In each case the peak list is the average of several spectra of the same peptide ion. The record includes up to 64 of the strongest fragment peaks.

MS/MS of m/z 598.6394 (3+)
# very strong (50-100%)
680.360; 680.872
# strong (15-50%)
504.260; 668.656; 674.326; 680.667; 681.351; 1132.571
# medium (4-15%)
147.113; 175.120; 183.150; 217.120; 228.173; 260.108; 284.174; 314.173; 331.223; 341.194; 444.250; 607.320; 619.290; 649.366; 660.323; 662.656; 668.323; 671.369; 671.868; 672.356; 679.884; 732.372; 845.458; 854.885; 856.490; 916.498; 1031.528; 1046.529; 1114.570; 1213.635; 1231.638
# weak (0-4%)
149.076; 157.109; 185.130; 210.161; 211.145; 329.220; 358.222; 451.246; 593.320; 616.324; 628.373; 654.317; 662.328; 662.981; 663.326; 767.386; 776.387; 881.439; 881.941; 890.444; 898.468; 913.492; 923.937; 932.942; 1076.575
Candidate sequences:
1. M[Oxidation]MRKVTDALLDYGHK, probability 65%
2. MM[Oxidation]RKVTDALLDYGHK, probability 35%
Source protein: HTH-type transcriptional regulator ArgP (argP, P0A8S1)
Matched peaks, assuming the first: y1 147.113, int AL 185.130, int KV 228.173, y2 284.174, int KVT 329.220, y3 341.194, int KVTD 444.250, y4 504.260, y11-H2O²⁺ 607.320, y11²⁺ 616.324, y5 619.290, y12-H2O²⁺ 671.369, y12-NH3²⁺ 671.868, y6 732.372, y7 845.458, y8 916.498, y9 1031.528, y10-H2O 1114.570, y10 1132.571, y11-H2O 1213.635, y11 1231.638

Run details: The sample was sourced from Escherichia coli. Fragmentation used: HCD.